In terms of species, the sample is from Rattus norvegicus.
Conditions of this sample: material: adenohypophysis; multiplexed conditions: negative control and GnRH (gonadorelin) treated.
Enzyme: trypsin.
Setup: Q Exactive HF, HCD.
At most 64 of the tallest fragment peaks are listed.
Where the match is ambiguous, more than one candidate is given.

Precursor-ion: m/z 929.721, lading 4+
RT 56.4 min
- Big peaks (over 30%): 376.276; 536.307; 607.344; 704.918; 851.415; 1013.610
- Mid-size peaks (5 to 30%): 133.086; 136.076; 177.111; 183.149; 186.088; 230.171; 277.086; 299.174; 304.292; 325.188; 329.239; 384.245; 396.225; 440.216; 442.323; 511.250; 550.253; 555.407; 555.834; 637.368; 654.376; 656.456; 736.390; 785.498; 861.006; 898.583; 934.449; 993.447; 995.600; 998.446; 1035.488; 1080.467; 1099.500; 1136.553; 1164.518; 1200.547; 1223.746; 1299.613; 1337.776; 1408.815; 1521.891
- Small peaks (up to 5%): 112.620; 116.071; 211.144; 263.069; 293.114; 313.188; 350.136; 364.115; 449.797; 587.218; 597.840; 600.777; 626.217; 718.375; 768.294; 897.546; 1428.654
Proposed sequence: [TMT6plex]-VIITEIDPINALQAAM[Oxidation]EGYEVTTM[Oxidation]DEAC[Carbamidomethyl]K[TMT6plex]
Assignment confidence: near certain, 99%
PTMs: a TMT 6/10/11-plex tag on the N-terminus, oxidation on M16, oxidation on M24, carbamidomethylation on C28 and a TMT 6/10/11-plex tag on K29 | Molecular formula: C154[13C]8H265N35[15N]2O55S3 | Theoretical neutral mass: 3714.8448 Da | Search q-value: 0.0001 | Neutral mass: 3714.855 Da
Interpreted peaks:
  1013.610 b7
  607.344 y3
  536.307 y2
  851.415 y5
  376.276 y1
  785.498 b5
  898.583 b6
  1200.547 y8
  325.188 int. PIN
  736.390 y4
  555.407 b3
  1099.500 y7
  998.446 y6
  1223.746 b9
  183.149 int. PI-CO
  396.225 int. PINA
  1299.613 y9
  656.456 b4
  1136.553 y8-CH4SO
  934.449 y6-CH4SO
  136.076 immonium Y
  442.323 b2
  230.171 cleaved tag
  1408.815 b11
  277.086 int. M[Oxidation]E
  440.216 int. DPIN
  329.239 b1
  637.368 int. PINALQ
  550.253 y7^2+
  299.174 int. INA
  995.600 b7-H2O
  186.088 int. NA
  1428.654 y10
  211.144 int. PI
  350.136 int. EGY
  600.777 y8^2+
  263.069 int. M[Oxidation]D
  313.188 int. ALQ
  718.375 y4-H2O
  293.114 int. YE
  364.115 int. TM[Oxidation]D